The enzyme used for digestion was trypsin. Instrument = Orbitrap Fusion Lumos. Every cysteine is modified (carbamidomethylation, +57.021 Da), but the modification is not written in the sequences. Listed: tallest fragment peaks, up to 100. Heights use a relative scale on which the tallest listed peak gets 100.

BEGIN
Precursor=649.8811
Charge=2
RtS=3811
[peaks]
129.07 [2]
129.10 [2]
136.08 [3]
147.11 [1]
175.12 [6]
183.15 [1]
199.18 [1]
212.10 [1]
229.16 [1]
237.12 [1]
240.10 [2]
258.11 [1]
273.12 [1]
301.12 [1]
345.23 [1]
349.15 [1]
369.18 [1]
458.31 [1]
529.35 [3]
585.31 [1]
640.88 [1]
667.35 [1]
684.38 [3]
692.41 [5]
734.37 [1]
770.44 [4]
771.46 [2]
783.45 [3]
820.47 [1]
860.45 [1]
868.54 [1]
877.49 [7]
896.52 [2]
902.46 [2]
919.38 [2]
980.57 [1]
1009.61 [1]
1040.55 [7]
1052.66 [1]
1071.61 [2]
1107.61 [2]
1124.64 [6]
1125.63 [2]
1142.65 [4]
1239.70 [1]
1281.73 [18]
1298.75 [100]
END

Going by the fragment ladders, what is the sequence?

The precursor has m/z 649.8811 and charge 2+, which gives a neutral mass of 1297.748 Da.

From a start of water plus a proton (19.018), the y ions read from the C-terminal end:
y1 175.12: +156.10 = R
y? 771.46: +596.34 = a gap of unknown composition
y? 1071.61: +300.15 = a gap of unknown composition
y? 1142.65: +71.04 = A
Step from the final y ion to the whole peptide (MH+): 156.10 = R

b series | from N-terminus | start H+ (1.007):
b? 585.31: +584.30 = a gap of unknown composition
b? 684.38: +99.07 = V
b? 783.45: +99.07 = V
b? 896.52: +113.07 = L/I
b? 1009.61: +113.09 = L/I
b? 1124.64: +115.03 = D
MH+ minus water minus the last b ion: 156.10 = R

b 585.31 plus y 771.46 differs from the neutral mass plus two protons by 57.01 = G

What the steps support is RA[gap 300.15]GVVLLDR; they leave the rest open. I and L are not distinguished.

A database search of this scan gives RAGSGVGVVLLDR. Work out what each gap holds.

Gap 300.15 -> GSGV (300.143)
Its calculated mass is 1297.747 Da, and the precursor gives 1297.748.

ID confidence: confident, 99%
Ions assigned:
m/z 175.12: y1
m/z 771.46: y7
m/z 1071.61: y11
m/z 1142.65: y12
m/z 585.31: b7
m/z 684.38: b8
m/z 783.45: b9
m/z 896.52: b10
m/z 1009.61: b11
m/z 1124.64: b12
m/z 273.12: y2-NH3
m/z 1125.63: y12-NH3
m/z 667.35: b8-NH3
m/z 1107.61: b12-NH3
m/z 868.54: a10
m/z 640.88: precursor-H2O²⁺
m/z 1298.75: precursor
Probable second peptide in the scan: EQYGQYALAVR, charge 2, m/z 649.33; its peaks: b2 258.11, y3 345.23, y4 458.31, y5 529.35, y6 692.41, y7 820.47, y8 877.49, y9 1040.55